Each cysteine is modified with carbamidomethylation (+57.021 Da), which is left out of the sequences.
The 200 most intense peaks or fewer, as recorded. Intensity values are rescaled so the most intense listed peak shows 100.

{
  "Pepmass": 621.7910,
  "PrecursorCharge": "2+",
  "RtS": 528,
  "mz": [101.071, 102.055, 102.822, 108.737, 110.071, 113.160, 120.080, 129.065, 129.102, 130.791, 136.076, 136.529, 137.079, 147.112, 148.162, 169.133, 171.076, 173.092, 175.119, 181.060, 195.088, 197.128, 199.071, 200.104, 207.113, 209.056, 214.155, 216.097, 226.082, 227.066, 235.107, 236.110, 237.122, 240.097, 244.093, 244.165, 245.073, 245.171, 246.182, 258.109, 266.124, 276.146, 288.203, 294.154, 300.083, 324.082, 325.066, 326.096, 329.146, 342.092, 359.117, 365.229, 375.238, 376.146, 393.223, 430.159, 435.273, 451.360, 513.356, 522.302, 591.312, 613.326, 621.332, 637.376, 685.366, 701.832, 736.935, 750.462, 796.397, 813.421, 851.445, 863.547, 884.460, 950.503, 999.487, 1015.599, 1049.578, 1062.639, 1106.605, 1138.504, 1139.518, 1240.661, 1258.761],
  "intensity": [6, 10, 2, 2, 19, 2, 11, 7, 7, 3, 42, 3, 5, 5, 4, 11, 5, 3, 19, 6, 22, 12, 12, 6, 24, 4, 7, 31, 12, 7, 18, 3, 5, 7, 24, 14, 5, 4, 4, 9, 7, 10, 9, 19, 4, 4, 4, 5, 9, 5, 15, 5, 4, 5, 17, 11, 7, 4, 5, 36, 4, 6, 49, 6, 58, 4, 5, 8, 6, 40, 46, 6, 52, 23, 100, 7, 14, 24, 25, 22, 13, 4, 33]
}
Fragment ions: 175.119 is y1 | 288.203 is y2 | 435.273 is y3 | 522.302 is y4 | 685.366 is y5 | 813.421 is y6 | 884.460 is y7 | 999.487 is y8 | 244.093 is b2 | 359.117 is b3 | 430.159 is b4 | 796.397 is y6-NH3 | 226.082 is b2-H2O | 227.066 is b2-NH3 | 342.092 is b3-NH3 | 216.097 is a2 | 200.104 is int(AQ) | 207.113 is int(SF-CO) | 235.107 is int(SF) | 101.071 is Imm-Q | 102.055 is Imm-E | 120.080 is Imm-F | 136.076 is Imm-Y | 137.079 is Imm-Y isotope | 236.110 is int(SF) isotope
Proposed peptides:
  NEDAQYSFIR (prob. 0.99)
Chemical formula: C54H79N15O19 | Precursor error: -0.2 ppm | Matched intensity: 49% | Bonds covered: 8 of 9 | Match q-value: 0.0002 | Neutral mass: 1241.567 Da | Order taken from the database: N1-E2

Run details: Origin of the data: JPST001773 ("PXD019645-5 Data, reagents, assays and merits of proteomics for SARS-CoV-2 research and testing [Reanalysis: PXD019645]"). The proteins were cleaved with trypsin. Source instrument: Orbitrap Fusion Lumos.